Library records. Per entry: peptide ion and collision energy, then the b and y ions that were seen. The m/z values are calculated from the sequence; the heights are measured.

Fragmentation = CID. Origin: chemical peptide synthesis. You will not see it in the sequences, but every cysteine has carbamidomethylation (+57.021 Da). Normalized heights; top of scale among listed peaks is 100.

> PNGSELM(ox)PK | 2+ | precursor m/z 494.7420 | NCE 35
(147.1128 1) <y1>
(212.1030 33) <b2>
(244.1656 25) <y2>
(269.1244 8) <b3>
(317.1674 1) <y5^2>
(356.1565 5) <b4>
(360.6835 1) <y6^2>
(389.1942 1) <y7^2>
(391.2010 18) <y3>
(446.2157 4) <y8^2>
(504.2850 29) <y4>
(598.2831 7) <b6>
(633.3276 25) <y5>
(720.3597 19) <y6>
(745.3185 16) <b7>
(777.3811 100) <y7>
(842.3713 2) <b8>
(891.4241 40) <y8>

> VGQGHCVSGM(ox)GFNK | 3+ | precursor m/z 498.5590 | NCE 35
(147.1128 1) <y1>
(157.0972 3) <b2>
(233.1264 1) <y4^2>
(240.1217 1) <b5^2>
(261.1557 2) <y2>
(285.1557 3) <b3>
(306.6441 3) <y5^2>
(320.1370 1) <b6^2>
(335.1549 4) <y6^2>
(342.1772 1) <b4>
(369.6712 8) <b7^2>
(378.6709 9) <y7^2>
(408.2242 1) <y3>
(413.1872 5) <b8^2>
(428.2051 2) <y8^2>
(441.6980 3) <b9^2>
(465.2456 11) <y4>
(479.2361 3) <b5>
(508.2204 2) <y9^2>
(515.2157 3) <b10^2>
(543.7264 1) <b11^2>
(576.7499 5) <y10^2>
(605.2606 33) <y11^2>
(612.2810 4) <y5>
(617.2606 2) <b12^2>
(639.2668 3) <b6>
(669.2899 53) <y12^2>
(669.3025 53) <y6>
(697.8006 100) <y13^2>
(738.3351 7) <b7>
(756.3345 24) <y7>
(825.3672 2) <b8>
(855.4029 1) <y8>
(882.3887 1) <b9>
(1015.4336 1) <y9>
(1029.4241 1) <b10>
(1152.4924 1) <y10>
(1209.5139 1) <y11>

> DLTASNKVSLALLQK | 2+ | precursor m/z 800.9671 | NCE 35
(229.1183 2) <b2>
(275.1714 11) <y2>
(330.1660 12) <b3>
(365.6901 1) <b7^2>
(388.2554 24) <y3>
(401.2031 6) <b4>
(415.2243 1) <b8^2>
(436.2842 9) <y8^2>
(488.2351 7) <b5>
(500.3317 4) <y9^2>
(501.3395 33) <y4>
(515.2824 4) <b10^2>
(550.8010 17) <b11^2>
(557.3531 7) <y10^2>
(572.3766 54) <y5>
(600.8691 12) <y11^2>
(602.2780 8) <b6>
(607.3430 8) <b12^2>
(636.3877 19) <y12^2>
(685.4607 47) <y6>
(686.9116 62) <y13^2>
(730.3730 12) <b7>
(743.4536 35) <y14^2>
(772.4927 82) <y7>
(829.4414 32) <b8>
(871.5612 68) <y8>
(916.4734 50) <b9>
(999.6561 32) <y9>
(1029.5575 100) <b10>
(1100.5946 29) <b11>
(1113.6990 26) <y10>
(1200.7311 44) <y11>
(1213.6787 29) <b12>
(1271.7682 29) <y12>
(1326.7627 27) <b13>
(1372.8158 7) <y13>
(1454.8213 15) <b14>

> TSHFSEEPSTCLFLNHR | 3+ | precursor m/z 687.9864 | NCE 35
(213.6140 1) <y3^2>
(237.1108 1) <b4^2>
(270.1561 1) <y4^2>
(312.1779 6) <y2>
(326.1459 12) <b3>
(343.6903 7) <y5^2>
(345.1481 1) <b6^2>
(400.2323 6) <y6^2>
(426.2208 15) <y3>
(458.1958 2) <b8^2>
(473.2143 11) <b4>
(480.2476 7) <y7^2>
(501.7118 2) <b9^2>
(530.7715 7) <y8^2>
(539.3049 27) <y4>
(552.2357 2) <b10^2>
(560.2463 7) <b5>
(574.2875 2) <y9^2>
(622.8138 59) <y10^2>
(632.2510 6) <b11^2>
(686.3733 1) <y5>
(688.7930 1) <b12^2>
(751.8564 15) <y12^2>
(762.3272 7) <b13^2>
(795.3725 100) <y13^2>
(799.4573 16) <y6>
(818.3315 27) <b7>
(818.8692 27) <b14^2>
(875.8907 1) <b15^2>
(915.3843 2) <b8>
(959.4880 12) <y7>
(980.9521 1) <y16^2>
(1002.4163 4) <b9>
(1060.5356 5) <y8>
(1103.4640 2) <b10>
(1147.5677 2) <y9>
(1244.6205 4) <y10>
(1263.4946 1) <b11>
(1373.6631 1) <y11>
(1376.5787 3) <b12>
(1523.6471 1) <b13>
(1636.7312 1) <b14>

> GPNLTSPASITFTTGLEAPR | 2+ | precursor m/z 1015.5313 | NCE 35
(343.2088 6) <y3>
(382.2085 2) <b4>
(472.2514 6) <y4>
(483.2562 5) <b5>
(546.7878 1) <y10^2>
(570.2882 9) <b6>
(585.3355 3) <y5>
(603.3299 1) <y11^2>
(642.3569 11) <y6>
(646.8459 1) <y12^2>
(667.3409 1) <b7>
(682.3644 1) <y13^2>
(730.8908 3) <y14^2>
(738.3781 3) <b8>
(743.4046 11) <y7>
(774.4069 2) <y15^2>
(825.4101 3) <b9>
(844.4523 19) <y8>
(881.4727 3) <y17^2>
(938.4942 11) <b10>
(991.5208 16) <y9>
(1039.5419 3) <b11>
(1092.5684 49) <y10>
(1186.6102 4) <b12>
(1205.6525 14) <y11>
(1287.6580 2) <b13>
(1292.6844 17) <y12>
(1363.7216 5) <y13>
(1388.7056 2) <b14>
(1445.7271 3) <b15>
(1460.7744 100) <y14>
(1547.8064 42) <y15>
(1558.8112 2) <b16>
(1648.8541 20) <y16>
(1687.8538 5) <b17>
(1758.8909 5) <b18>
(1761.9381 2) <y17>
(1855.9436 1) <b19>
(1875.9811 1) <y18>

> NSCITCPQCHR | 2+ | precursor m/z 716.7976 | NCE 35
(312.1779 4) <y2>
(362.1129 14) <b3>
(429.1789 1) <y6^2>
(472.2085 5) <y3>
(475.1969 5) <b4>
(479.7027 6) <y7^2>
(536.2448 6) <y8^2>
(576.2446 3) <b5>
(600.2671 32) <y4>
(616.2601 26) <y9^2>
(629.7417 19) <b10^2>
(659.7761 15) <y10^2>
(697.3198 100) <y5>
(736.2753 3) <b6>
(857.3505 41) <y6>
(958.3982 75) <y7>
(961.3866 3) <b8>
(1071.4823 17) <y8>
(1121.4172 4) <b9>
(1231.5129 2) <y9>
(1258.4762 12) <b10>